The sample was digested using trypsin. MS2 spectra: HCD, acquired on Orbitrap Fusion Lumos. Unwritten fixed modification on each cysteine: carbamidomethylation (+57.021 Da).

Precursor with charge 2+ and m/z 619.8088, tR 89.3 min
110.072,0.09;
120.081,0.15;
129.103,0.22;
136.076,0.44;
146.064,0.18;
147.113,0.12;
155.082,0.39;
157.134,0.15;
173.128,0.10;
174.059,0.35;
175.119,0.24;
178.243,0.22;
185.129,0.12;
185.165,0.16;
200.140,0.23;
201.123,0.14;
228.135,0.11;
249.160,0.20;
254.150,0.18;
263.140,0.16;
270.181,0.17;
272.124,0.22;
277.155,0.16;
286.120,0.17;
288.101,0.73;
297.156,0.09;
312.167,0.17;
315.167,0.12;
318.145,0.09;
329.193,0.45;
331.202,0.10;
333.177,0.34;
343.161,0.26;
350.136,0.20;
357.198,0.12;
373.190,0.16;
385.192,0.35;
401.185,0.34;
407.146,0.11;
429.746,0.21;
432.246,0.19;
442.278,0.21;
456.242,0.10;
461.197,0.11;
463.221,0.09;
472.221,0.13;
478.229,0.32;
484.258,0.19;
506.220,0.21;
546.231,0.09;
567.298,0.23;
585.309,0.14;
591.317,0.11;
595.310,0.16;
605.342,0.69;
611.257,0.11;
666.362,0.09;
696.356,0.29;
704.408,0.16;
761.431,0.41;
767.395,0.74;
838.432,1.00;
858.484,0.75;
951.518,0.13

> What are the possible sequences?
[Acetyl]-MNLAATYVGEK
Match confidence: 0.99

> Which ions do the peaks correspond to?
{"129.103": "y1-H2O", "136.076": "immonium Y", "146.064": "a1", "147.113": "y1", "174.059": "b1", "288.101": "b2", "315.167": "y3-H2O", "333.177": "y3", "373.190": "a3", "401.185": "b3", "432.246": "y4", "472.221": "b4", "595.310": "y5", "696.356": "y6", "767.395": "y7", "838.432": "y8", "951.518": "y9"}